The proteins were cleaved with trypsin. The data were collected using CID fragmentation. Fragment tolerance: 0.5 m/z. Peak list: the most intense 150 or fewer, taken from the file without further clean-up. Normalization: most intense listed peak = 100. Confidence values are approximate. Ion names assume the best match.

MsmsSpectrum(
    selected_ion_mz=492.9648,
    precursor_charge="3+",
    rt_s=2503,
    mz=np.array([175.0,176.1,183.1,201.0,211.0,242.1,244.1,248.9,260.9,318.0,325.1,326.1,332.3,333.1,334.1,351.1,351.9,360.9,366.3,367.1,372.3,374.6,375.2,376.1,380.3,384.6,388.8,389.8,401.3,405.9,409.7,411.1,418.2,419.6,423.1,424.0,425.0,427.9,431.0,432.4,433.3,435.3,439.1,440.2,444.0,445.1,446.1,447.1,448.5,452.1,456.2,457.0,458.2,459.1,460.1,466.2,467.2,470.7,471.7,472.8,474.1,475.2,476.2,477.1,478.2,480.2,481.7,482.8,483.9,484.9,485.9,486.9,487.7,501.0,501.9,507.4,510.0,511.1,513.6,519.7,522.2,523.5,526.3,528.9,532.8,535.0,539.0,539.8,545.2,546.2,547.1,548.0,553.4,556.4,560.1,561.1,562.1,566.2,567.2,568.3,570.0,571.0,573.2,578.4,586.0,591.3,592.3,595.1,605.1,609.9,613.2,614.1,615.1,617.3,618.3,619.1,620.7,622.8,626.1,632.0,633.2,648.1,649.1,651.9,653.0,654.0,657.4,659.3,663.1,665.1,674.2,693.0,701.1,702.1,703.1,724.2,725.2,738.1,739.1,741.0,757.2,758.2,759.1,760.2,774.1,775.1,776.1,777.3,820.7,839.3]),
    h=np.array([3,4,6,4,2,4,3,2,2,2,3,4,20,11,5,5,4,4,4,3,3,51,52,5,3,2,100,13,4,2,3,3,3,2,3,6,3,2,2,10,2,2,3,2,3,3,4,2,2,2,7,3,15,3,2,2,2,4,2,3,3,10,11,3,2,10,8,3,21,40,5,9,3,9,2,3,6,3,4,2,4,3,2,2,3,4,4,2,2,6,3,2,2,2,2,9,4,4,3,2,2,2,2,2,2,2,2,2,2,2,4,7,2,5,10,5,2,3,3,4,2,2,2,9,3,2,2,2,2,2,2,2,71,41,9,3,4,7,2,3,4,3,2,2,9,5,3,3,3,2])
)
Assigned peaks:
y4 501.0
y6 701.1
y11++ 618.3
b5 566.2
b6++ 332.3
b7++ 388.8
b8++ 432.4
b9-NH3++ or b9-H2O++ 480.2
y10-NH3++ or y10-H2O++ 561.1
prec-H2O+++ 486.9
y4 isotope 501.9
y6 isotope 702.1
Likeliest peptide: IKPINPISIEQPK (confident, 99%)
Formula: C68H117N17O19
Calculated mass: 1475.8712 Da
Error: +1.0 ppm
Explained intensity: 32%
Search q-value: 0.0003